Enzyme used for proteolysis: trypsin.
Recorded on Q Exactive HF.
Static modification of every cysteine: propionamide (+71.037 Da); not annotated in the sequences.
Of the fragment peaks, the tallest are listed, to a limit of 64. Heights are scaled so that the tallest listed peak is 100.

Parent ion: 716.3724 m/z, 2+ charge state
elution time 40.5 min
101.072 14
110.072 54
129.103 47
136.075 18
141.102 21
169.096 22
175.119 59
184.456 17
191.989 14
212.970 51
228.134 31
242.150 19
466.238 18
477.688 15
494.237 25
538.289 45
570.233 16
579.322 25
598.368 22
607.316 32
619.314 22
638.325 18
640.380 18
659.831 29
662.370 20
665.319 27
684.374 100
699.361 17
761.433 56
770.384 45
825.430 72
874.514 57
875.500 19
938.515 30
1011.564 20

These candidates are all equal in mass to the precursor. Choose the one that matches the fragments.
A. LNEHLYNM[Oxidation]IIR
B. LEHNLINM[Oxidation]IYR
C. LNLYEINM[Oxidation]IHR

A, peptide LNEHLYNM[Oxidation]IIR. Per candidate, the matched b and y ions number 10 for A, 6 for B and 3 for C.

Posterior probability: 99%
Ion assignments: 175.119 (y1); 662.370 (y5); 825.430 (y6); 938.515 (y7); 538.289 (y8 2+); 659.831 (y10 2+); 228.134 (b2); 494.237 (b4); 607.316 (b5); 770.384 (b6); 598.368 (y5-CH4SO); 761.433 (y6-CH4SO); 874.514 (y7-CH4SO); 466.238 (a4); 579.322 (a5); 684.374 (p-CH4SO 2+); 110.072 (imm. H); 136.075 (imm. Y)